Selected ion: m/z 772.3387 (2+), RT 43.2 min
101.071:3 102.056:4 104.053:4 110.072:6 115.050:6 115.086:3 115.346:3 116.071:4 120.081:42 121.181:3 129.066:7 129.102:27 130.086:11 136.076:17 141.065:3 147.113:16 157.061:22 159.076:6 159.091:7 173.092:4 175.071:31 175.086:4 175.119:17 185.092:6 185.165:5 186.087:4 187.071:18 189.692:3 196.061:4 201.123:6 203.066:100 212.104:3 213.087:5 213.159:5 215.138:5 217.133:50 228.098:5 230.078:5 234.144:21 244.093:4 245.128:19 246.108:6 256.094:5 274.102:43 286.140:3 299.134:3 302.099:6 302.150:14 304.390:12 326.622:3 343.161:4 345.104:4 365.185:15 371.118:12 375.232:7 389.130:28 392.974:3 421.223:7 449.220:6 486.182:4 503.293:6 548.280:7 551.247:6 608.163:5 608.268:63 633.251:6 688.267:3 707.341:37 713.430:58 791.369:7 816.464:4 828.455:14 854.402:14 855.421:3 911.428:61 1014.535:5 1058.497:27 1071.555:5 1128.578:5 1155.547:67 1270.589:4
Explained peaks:
ion	m/z
Imm-E	102.056
Imm-M	104.053
internal GG	115.050
Imm-F	120.081
y1-H2O	129.102
y1-NH3	130.086
y1	147.113
internal DA-CO	159.076
a2	175.071
internal DP-CO	185.092
internal DA	187.071
b2	203.066
internal DP	213.087
internal PF-CO	217.133
y2	234.144
internal GGE	244.093
internal PF	245.128
a3	246.108
b3-H2O	256.094
b3	274.102
internal DAD	302.099
internal PFG	302.150
internal VGGE	343.161
y3	365.185
b4-H2O	371.118
b4	389.130
internal PFGF	449.220
b5	486.182
y5	551.247
y6	608.268
b6	633.251
y7	707.341
y8	854.402
y9	911.428
y10	1058.497
y11	1155.547
Interpretation: SDADPFGFVGGEMSK (99%)
Modified residues: none
Formula: C67H98N16O24S
Error: -2.1 ppm
Explained intensity: 72%
Backbone bonds with an ion: 12 of 14
Order not fixed by the main ion series: S1-D2, G11-E12

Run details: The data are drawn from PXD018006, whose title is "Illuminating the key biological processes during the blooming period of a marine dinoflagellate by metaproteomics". Sampled organism(s): Prorocentrum donghaiense. Conditions of this sample: material: cells (field phytoplankton); setting: coastal sea, dinoflagellate bloom area; extract: tryptic peptides, high-pH reversed-phase fraction. enzyme=trypsin. Spectra were recorded on Q Exactive HF using HCD fragmentation.